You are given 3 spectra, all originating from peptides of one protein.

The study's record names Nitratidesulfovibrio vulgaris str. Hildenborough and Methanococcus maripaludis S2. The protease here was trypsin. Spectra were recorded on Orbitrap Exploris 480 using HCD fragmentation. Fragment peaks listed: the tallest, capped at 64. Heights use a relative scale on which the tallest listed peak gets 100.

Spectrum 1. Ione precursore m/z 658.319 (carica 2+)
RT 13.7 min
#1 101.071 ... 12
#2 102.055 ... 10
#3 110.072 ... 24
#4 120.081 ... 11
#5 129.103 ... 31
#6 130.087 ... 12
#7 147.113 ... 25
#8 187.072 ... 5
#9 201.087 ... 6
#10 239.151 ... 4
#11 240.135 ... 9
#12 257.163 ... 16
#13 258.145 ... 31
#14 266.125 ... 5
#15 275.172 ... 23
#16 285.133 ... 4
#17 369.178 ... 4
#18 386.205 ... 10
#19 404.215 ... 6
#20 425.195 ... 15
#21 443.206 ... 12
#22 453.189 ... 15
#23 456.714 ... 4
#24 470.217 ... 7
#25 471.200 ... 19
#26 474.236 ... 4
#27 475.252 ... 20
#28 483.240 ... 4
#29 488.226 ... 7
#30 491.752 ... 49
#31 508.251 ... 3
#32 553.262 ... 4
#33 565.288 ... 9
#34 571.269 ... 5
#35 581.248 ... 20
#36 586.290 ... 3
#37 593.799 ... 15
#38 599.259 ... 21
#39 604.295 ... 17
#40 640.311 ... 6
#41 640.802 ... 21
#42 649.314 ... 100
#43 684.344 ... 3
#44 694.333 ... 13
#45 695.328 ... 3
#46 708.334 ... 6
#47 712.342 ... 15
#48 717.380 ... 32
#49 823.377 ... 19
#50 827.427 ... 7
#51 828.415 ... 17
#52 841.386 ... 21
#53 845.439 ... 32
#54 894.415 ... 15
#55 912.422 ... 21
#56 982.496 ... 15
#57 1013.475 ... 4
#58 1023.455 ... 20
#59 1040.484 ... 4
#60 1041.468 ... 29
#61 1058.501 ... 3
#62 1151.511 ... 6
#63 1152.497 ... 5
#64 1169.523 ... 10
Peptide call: EGFHQLEAEQK
Reliability: very strong, 99%
Matched peaks:
147.11: y_1
275.17: y_2
404.22: y_3
475.25: y_4
604.30: y_5
717.38: y_6
845.44: y_7
982.50: y_8
491.75: y_8^2
565.29: y_9^2
593.80: y_10^2
187.07: b_2
471.20: b_4
599.26: b_5
712.34: b_6
841.39: b_7
912.42: b_8
456.71: b_8^2
1041.47: b_9
1169.52: b_10
129.10: y_1-H2O
130.09: y_1-NH3
257.16: y_2-H2O
258.15: y_2-NH3
386.21: y_3-H2O
586.29: y_5-H2O
827.43: y_7-H2O
828.42: y_7-NH3
483.24: y_8-NH3^2
453.19: b_4-H2O
581.25: b_5-H2O
694.33: b_6-H2O
823.38: b_7-H2O
894.42: b_8-H2O
1023.46: b_9-H2O
1151.51: b_10-H2O
1152.50: b_10-NH3
102.06: a_1
443.21: a_4
684.34: a_6
1013.48: a_9
649.31: p-H2O^2
201.09: int. EA
266.13: int. HQ
285.13: int. FH
470.22: int. GFHQ
508.25: int. HQLE
101.07: imm. Q
110.07: imm. H
120.08: imm. F

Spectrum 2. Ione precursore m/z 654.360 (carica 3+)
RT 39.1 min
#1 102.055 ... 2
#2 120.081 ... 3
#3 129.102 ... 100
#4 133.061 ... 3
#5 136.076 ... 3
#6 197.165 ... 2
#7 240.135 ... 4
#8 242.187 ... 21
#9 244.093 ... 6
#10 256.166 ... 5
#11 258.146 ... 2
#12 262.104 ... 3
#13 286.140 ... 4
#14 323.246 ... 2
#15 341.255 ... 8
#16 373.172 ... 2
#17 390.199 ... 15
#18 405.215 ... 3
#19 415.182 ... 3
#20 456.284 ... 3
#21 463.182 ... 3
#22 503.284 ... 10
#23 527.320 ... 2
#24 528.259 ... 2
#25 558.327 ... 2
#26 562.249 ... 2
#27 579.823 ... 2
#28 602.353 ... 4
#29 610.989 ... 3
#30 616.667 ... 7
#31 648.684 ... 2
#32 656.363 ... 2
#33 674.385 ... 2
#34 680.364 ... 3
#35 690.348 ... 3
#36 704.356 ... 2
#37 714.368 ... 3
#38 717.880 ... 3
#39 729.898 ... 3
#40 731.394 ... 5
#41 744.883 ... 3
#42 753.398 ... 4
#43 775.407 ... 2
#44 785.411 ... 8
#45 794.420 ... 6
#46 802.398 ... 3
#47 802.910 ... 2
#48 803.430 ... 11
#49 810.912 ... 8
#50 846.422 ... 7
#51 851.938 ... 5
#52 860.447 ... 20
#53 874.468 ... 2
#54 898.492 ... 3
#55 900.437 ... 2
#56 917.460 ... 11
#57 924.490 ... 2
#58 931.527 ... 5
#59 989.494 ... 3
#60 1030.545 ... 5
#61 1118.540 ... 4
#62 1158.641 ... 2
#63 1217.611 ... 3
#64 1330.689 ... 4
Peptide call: LKVDAFEKIADEVLKEN
Reliability: very strong, 99%
Matched peaks:
133.06: y_1
262.10: y_2
390.20: y_3
503.28: y_4
602.35: y_5
731.39: y_6
846.42: y_7
917.46: y_8
1030.55: y_9
1158.64: y_10
579.82: y_10^2
717.88: y_12^2
753.40: y_13^2
810.91: y_14^2
860.45: y_15^2
924.49: y_16^2
616.67: y_16^3
242.19: b_2
341.26: b_3
456.28: b_4
527.32: b_5
674.39: b_6
803.43: b_7
931.53: b_8
558.33: b_10^2
680.36: b_12^2
729.90: b_13^2
244.09: y_2-H2O
373.17: y_3-NH3
714.37: y_6-NH3
900.44: y_8-NH3
744.88: y_13-NH3^2
802.40: y_14-NH3^2
851.94: y_15-NH3^2
323.25: b_3-H2O
648.68: p-NH3^3
240.14: int. EK-H2O
258.15: int. EK
286.14: int. VDA
405.22: int. FEK
415.18: int. ADEV
463.18: int. DAFE
102.06: imm. E
120.08: imm. F

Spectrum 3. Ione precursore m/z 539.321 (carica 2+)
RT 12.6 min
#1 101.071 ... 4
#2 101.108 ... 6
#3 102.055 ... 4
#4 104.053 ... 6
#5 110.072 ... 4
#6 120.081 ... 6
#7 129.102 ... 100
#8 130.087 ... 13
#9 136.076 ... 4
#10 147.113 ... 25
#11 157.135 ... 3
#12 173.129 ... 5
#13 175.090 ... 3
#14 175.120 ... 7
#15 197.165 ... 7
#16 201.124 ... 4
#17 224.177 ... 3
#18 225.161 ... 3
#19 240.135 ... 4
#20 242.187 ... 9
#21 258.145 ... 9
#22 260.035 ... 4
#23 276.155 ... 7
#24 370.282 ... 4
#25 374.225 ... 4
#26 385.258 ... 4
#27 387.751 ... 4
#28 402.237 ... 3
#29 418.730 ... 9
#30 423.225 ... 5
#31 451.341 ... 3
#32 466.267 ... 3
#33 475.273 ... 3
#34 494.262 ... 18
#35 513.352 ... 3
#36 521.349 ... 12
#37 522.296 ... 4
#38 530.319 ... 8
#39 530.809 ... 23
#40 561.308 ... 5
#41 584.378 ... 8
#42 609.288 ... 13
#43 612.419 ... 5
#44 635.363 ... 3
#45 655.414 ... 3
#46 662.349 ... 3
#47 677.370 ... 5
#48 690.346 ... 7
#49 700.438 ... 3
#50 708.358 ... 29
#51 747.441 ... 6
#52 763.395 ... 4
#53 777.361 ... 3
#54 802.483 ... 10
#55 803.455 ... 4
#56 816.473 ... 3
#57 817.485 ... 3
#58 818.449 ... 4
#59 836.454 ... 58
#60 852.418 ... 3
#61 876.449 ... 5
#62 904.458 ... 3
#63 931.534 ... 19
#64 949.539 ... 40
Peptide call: KLKVDAFEK
Reliability: very strong, 99%
Matched peaks:
147.11: y_1
276.16: y_2
423.23: y_3
494.26: y_4
609.29: y_5
708.36: y_6
836.45: y_7
418.73: y_7^2
949.54: y_8
475.27: y_8^2
242.19: b_2
370.28: b_3
584.38: b_5
655.41: b_6
802.48: b_7
931.53: b_8
466.27: b_8^2
129.10: y_1-H2O
130.09: y_1-NH3
258.15: y_2-H2O
690.35: y_6-H2O
818.45: y_7-H2O
224.18: b_2-H2O
225.16: b_2-NH3
451.34: b_4-H2O
101.11: a_1
530.32: p-H2O^2
530.81: p-NH3^2
102.06: imm. E
120.08: imm. F

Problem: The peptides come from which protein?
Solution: Methanogenesis marker protein 6 (MMP0337, Q6M0D4, Methanococcus maripaludis).

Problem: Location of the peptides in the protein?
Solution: EGFHQLEAEQK (88-98), KLKVDAFEK (131-139), LKVDAFEKIADEVLKEN (132-148).

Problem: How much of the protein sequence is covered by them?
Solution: 29 of 148 amino acid residues (20%).